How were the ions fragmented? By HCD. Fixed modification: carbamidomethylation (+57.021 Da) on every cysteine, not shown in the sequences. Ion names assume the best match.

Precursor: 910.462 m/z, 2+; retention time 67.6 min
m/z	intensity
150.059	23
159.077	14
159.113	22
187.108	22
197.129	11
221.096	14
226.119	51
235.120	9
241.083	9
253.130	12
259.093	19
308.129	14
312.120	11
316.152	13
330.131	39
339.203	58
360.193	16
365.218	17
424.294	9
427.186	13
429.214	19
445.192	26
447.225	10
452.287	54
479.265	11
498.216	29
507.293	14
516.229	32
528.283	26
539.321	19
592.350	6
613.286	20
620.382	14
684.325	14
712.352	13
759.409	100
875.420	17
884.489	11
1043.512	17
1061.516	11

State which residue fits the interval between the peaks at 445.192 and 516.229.
With a residue mass of 71.037, alanine (A) matches the gap of 71.037.

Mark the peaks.
y1 +M at 150.059 | y2 +A at 221.096 | y3 +S at 308.129 | y7 at 759.409 | b2 +SV at 187.108 | b3 +E at 316.152 | b4 +E at 445.192 | b5 +A at 516.229 | b6 +P at 613.286 | b7 +V at 712.352 | b8 +Y at 875.420 | b10 +SV at 1061.516 | b4-H2O at 427.186 | b5-H2O at 498.216 | b10-H2O at 1043.512 | a2 at 159.113 | internal SA at 159.077 | internal PV at 197.129 | internal PQ at 226.119 | internal EE-H2O at 241.083 | internal EE at 259.093 | internal EEA-H2O at 312.120 | internal EEA at 330.131 | internal PQL at 339.203 | internal PVY at 360.193 | internal PVYS at 447.225 | internal PQLL at 452.287 | internal PQLLS at 539.321

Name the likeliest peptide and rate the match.
SVEEAPVYSVPQLLSAM
Assignment confidence: 0.99
Other possibilities: none